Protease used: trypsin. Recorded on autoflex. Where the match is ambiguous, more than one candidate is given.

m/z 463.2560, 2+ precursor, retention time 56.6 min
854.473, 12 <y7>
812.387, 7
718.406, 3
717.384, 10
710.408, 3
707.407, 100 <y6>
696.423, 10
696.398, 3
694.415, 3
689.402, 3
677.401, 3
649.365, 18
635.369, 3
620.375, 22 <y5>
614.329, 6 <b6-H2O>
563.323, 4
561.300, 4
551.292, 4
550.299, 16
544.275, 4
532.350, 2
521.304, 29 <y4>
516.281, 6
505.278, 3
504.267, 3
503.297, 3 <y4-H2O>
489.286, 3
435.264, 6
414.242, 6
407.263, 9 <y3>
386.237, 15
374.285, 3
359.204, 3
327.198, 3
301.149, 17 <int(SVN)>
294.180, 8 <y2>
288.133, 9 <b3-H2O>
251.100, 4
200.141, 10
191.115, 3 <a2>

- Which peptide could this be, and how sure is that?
    AFSVNIFK: 0.99